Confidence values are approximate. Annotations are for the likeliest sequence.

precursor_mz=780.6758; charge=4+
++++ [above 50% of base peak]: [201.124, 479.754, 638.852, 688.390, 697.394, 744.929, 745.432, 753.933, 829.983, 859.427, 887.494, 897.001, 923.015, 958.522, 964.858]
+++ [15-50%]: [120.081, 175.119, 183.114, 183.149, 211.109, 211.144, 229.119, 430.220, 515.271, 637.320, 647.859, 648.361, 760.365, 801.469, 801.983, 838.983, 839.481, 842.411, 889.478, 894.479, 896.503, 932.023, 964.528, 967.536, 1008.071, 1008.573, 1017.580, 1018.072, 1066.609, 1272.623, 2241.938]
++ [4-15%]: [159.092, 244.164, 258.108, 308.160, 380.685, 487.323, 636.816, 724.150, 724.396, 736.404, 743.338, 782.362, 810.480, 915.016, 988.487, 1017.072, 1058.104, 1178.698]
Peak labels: imm(F) at 120.081; y1 at 175.119; int(PI-CO) at 183.149; a2 at 201.124; b2-H2O at 211.109; int(PI) at 211.144; b2 at 229.119; y3 2+ at 244.164; int(AAD) at 258.108; b3-H2O at 308.160; y3 at 487.323; y11-H2O 2+ at 638.852; y11 2+ at 647.859; y11 2+ isotope at 648.361; y12-H2O 2+ at 688.390; y12 2+ at 697.394; y13-H2O 2+ at 744.929; y13-H2O 2+ isotope at 745.432; y13 2+ at 753.933; y14-H2O 2+ at 801.469; y14 2+ at 810.480; y15-H2O 2+ at 829.983; y15 2+ at 838.983; y15 2+ isotope at 839.481; y16-H2O 2+ at 887.494; y26 3+ at 894.479; y16 2+ at 896.503; y16 2+ isotope at 897.001; y17-H2O 2+ at 923.015; y17 2+ at 932.023; y28 3+ at 964.528; y28 3+ isotope at 964.858; y18 2+ at 967.536; y19-H2O 2+ at 1008.071; y8 at 1008.573; y19 2+ at 1017.072; y19 2+ isotope at 1017.580; y19 2+ 2nd isotope at 1018.072; y20-NH3 2+ at 1058.104; y20 2+ at 1066.609
Candidate peptides:
1) EVPISNGSGFVVAADGLIVTNAHVVADRRR | 99%
Molecular formula: C135H223N43O42; Matched intensity: 74%; Cleavages seen: 15 of 29; Observed mass: 3118.674 Da; Residues the ladder does not order: E1-V2, P3-I4, S5-F10, T20-A22, H23-D27

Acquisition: The sample comes from Homo sapiens. The proteins had been digested by trypsin. Fragmentation | HCD.